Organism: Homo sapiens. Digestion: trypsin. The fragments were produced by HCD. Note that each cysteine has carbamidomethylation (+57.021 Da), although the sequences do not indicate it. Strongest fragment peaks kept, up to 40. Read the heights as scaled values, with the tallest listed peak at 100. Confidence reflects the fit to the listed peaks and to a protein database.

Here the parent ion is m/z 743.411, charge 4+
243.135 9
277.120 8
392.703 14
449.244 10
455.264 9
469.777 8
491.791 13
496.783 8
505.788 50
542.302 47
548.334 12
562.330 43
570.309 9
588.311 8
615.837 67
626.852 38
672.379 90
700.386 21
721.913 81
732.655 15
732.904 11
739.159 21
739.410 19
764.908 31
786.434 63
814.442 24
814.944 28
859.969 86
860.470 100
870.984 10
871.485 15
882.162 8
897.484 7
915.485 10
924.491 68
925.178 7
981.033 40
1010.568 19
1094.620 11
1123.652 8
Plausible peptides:
1. TPEKRGDLIIEFEVIFPERIPQTSR - 0.90
Mods: none; Molecular formula: C134H216N36O40; Calculated mass: 2969.5975 Da; Matched intensity: 91%; Species: Homo sapiens; Precursor neutral mass: 2969.615 Da
Fragment ions: internal IE (243.135); internal EF (277.120); b7++ (392.703); b8++ (449.244); b9-H2O++ (496.783); b9++ (505.788); y9++ (542.302); b10++ (562.330); y5 (588.311); y10++ (615.837); b11++ (626.852); y11++ (672.379); b12++ (700.386); y12++ (721.913); precursor-NH3++++ (739.159); precursor-NH3++++ M+1 (739.410); b13++ (764.908); y13++ (786.434); b14++ (814.442); b14++ M+1 (814.944); y14++ (859.969); y14++ M+1 (860.470); b15++ (870.984); b15++ M+1 (871.485); b8 (897.484); y15-H2O++ (915.485); y15++ (924.491); y16++ (981.033); b9 (1010.568); b10 (1123.652)